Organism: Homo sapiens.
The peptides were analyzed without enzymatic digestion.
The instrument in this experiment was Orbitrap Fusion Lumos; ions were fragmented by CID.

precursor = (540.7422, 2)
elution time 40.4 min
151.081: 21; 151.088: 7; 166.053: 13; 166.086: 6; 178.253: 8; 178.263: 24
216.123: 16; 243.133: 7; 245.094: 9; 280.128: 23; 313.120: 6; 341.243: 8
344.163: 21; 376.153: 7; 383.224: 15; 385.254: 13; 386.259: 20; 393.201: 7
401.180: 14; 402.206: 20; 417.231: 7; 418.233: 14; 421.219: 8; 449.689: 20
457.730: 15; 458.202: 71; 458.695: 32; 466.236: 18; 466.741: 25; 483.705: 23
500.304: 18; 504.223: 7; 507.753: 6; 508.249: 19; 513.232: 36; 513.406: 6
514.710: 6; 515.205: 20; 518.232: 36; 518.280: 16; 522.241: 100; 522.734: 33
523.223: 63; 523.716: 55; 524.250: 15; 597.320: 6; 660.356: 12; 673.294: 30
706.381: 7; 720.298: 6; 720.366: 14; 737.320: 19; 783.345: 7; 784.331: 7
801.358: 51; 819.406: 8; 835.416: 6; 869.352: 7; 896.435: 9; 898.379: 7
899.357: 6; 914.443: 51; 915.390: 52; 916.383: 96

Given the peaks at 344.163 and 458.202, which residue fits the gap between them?
A difference of 114.039 is observed; it matches asparagine (N), residue mass 114.043.

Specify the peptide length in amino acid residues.
The peptide has 9 residues.

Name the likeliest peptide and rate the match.
  M[Oxidation]PVNTNQNF: very strong

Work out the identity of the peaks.
y1 (166.09), b2 (245.09), y2 (280.13), b3 (344.16), b4 (458.20), b6 (673.29), y6-NH3 (720.30), y6 (737.32), b7-H2O (783.35), b7-NH3 (784.33), b7 (801.36), b8-NH3 (898.38), b8 (915.39)